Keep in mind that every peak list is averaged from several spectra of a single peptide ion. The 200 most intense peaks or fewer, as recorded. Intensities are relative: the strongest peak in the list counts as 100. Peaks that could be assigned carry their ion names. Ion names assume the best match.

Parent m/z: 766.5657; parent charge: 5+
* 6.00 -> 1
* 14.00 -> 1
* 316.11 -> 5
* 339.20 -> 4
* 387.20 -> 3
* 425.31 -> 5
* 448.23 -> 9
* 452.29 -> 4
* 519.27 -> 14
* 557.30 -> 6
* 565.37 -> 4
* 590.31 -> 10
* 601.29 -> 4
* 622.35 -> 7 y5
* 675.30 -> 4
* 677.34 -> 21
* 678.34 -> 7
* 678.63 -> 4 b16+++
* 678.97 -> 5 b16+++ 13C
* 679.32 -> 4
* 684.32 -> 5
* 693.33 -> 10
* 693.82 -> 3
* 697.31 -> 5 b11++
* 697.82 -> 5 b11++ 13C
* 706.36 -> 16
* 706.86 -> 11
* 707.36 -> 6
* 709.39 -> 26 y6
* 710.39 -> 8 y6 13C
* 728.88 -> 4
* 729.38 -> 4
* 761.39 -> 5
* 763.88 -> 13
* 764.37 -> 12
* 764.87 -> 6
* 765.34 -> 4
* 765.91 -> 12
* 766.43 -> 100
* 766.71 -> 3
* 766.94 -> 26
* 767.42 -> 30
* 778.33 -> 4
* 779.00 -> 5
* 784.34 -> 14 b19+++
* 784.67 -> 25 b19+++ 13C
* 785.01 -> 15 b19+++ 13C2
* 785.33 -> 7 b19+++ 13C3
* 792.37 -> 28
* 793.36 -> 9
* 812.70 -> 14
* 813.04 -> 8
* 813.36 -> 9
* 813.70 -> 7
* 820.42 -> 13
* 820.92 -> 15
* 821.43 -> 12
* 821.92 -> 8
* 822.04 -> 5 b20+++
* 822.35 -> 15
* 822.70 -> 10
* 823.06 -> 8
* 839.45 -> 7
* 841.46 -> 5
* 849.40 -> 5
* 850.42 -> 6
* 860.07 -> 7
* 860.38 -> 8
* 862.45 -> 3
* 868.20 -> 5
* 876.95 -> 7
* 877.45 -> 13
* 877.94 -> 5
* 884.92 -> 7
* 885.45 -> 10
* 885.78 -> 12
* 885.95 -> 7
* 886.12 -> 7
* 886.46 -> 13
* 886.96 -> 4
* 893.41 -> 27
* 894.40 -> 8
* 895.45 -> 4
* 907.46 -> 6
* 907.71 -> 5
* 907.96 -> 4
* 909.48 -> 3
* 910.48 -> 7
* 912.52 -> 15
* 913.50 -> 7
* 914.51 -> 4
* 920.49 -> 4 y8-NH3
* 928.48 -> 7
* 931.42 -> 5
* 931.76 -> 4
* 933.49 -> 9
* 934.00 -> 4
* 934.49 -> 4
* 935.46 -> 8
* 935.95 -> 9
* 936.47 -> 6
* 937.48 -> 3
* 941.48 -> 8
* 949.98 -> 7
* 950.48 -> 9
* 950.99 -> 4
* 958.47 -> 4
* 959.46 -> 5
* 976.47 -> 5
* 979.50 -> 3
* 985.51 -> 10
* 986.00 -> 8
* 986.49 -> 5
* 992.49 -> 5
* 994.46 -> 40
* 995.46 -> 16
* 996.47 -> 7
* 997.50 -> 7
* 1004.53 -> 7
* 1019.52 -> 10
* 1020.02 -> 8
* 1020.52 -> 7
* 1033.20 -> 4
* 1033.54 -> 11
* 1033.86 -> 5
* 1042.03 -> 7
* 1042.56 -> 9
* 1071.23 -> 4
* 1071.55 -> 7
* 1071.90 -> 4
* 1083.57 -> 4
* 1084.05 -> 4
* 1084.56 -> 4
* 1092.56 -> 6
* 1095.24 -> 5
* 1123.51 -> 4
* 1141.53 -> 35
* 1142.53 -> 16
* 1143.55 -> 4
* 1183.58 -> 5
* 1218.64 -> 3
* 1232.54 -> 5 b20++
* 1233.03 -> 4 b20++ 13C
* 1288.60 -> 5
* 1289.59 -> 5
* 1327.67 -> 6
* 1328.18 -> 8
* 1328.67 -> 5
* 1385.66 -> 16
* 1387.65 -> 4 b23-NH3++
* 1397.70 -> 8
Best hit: VYRNDYDQTHTPMFHQMEGLIVDTN[+0.9840]ISFTNLK (confidence 50%); else VYRNDYDQTHTPMFHQ[+0.9840]MEGLIVDTNISFTNLK (confidence 5%)

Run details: The sample under study is from Escherichia coli. Fragmentation mode: HCD.